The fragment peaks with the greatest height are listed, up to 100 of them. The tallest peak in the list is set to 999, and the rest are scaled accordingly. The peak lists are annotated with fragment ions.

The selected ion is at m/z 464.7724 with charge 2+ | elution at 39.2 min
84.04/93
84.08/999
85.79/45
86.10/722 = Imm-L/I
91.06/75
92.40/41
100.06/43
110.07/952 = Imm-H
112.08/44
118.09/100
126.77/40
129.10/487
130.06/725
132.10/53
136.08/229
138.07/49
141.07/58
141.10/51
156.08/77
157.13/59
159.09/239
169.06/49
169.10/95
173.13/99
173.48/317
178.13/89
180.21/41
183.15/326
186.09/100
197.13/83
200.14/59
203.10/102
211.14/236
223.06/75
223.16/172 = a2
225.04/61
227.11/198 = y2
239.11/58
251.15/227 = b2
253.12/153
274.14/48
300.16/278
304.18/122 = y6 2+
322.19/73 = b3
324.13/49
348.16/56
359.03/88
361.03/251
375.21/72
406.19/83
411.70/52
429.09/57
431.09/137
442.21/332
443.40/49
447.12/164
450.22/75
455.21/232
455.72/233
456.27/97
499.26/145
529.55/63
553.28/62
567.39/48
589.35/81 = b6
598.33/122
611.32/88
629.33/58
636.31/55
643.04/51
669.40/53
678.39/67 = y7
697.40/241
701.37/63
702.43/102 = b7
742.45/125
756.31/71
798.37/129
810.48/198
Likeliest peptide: HLAPAVIHA (confidence 80%); or something else (confidence 20%)

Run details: Sample from Homo sapiens. Experimental condition: run type: fraction series; strain: SK-N-MC expressing HLA-A*02:01; material: cells; health: Ewing sarcoma; treatment: interferon gamma; dose: 100 IU/mL; time: 24 h; extract: HLA class I peptides (bb7.2 immunoprecipitation); fraction: 9. Prep note: protease digestion skipped. Spectra from Orbitrap Fusion, fragmentation method HCD.